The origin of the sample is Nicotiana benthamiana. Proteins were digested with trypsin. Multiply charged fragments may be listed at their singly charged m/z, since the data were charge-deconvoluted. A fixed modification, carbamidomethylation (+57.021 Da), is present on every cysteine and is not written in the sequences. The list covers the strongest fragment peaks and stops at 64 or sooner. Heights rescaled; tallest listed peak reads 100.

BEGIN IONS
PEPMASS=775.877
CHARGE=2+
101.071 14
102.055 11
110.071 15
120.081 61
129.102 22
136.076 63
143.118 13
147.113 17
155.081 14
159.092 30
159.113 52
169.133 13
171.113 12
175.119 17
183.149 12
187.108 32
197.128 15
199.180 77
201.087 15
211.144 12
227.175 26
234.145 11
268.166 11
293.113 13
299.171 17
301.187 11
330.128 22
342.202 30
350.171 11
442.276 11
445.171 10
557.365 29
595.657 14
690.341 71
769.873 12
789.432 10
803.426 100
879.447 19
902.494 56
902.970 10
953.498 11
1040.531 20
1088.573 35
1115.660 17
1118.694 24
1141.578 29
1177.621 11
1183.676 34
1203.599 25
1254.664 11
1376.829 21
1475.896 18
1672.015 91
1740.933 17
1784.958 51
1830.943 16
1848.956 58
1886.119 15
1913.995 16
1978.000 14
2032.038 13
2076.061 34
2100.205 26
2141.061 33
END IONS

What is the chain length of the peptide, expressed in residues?
Length: 13 residues.

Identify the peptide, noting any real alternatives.
EAFDWVIGEIESR, 0.99

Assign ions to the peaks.
y1 (175.12), y6 (690.34), y7 (803.43), y8 (902.49), y9 (1088.57), y10 (1203.60), b2 (201.09), b4-H2O (445.17), a1 (102.06), imm F (120.08), imm W (159.09)

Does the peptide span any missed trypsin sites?
It has none.

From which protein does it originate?
DNA-directed RNA polymerase subunit (LOC104226138, A0A1U7WNT2, Nicotiana sylvestris), residues 1059 to 1071; number of other genes with the same peptide: 2.

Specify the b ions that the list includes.
b2.